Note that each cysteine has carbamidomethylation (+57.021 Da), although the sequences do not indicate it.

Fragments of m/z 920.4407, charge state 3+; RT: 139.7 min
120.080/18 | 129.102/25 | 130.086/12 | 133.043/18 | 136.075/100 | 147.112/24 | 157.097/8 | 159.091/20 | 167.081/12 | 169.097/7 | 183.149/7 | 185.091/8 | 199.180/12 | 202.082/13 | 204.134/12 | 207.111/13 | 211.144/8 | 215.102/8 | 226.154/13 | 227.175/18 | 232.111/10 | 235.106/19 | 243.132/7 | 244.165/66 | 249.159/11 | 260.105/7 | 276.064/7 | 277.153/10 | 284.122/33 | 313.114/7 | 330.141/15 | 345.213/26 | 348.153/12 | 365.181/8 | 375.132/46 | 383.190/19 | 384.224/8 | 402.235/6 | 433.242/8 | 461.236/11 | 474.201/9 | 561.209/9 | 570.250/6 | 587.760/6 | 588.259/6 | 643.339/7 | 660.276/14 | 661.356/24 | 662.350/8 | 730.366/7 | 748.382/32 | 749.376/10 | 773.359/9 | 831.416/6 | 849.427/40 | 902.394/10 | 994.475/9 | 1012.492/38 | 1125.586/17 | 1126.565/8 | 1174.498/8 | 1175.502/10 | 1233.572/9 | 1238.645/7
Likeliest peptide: VDCVWLESNAPSYLLYTSGTTGTPK 0.99
Elemental formula: C123H187N29O41S
Precursor error: -5.7 ppm
Matched intensity: 79%
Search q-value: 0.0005
Observed mass: 2758.300 Da
Order not fixed by the main ion series: V1-D2, S8-A10, P11-Y13, G19-T21
Fragment ions:
120.080/18 ? | 129.102/25 y1-H2O | 130.086/12 y1-NH3 | 133.043/18 Imm-C(cam) | 136.075/100 Imm-Y | 147.112/24 y1 | 157.097/8 int. PS-CO | 159.091/20 Imm-W | 167.081/12 int. PS-H2O | 169.097/7 int. AP | 183.149/7 ? | 185.091/8 int. PS | 199.180/12 int. LL-CO | 202.082/13 int. SN | 204.134/12 ? | 207.111/13 ? | 211.144/8 ? | 215.102/8 b2 | 226.154/13 y2-H2O | 227.175/18 int. LL | 232.111/10 int. CV-CO | 235.106/19 ? | 243.132/7 int. LE | 244.165/66 y2 | 249.159/11 int. YL-CO | 260.105/7 int. CV | 276.064/7 int. DC | 277.153/10 int. YL | 284.122/33 ? | 313.114/7 ? | 330.141/15 int. PSY-H2O | 345.213/26 y3 | 348.153/12 int. PSY | 365.181/8 ? | 375.132/46 b3 | 383.190/19 ? | 384.224/8 y4-H2O | 402.235/6 y4 | 433.242/8 ? | 461.236/11 int. PSYL | 474.201/9 b4 | 561.209/9 int. DCVW | 570.250/6 ? | 587.760/6 ? | 588.259/6 ? | 643.339/7 y7-H2O | 660.276/14 b5 | 661.356/24 y7 | 662.350/8 ? | 730.366/7 y8-H2O | 748.382/32 y8 | 749.376/10 ? | 773.359/9 b6 | 831.416/6 y9-H2O | 849.427/40 y9 | 902.394/10 b7 | 994.475/9 y10-H2O | 1012.492/38 y10 | 1125.586/17 y11 | 1126.565/8 ? | 1174.498/8 b10 | 1175.502/10 b10 iso1 | 1233.572/9 ? | 1238.645/7 y12

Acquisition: Cleavage enzyme: trypsin. Instrument: Q Exactive, HCD.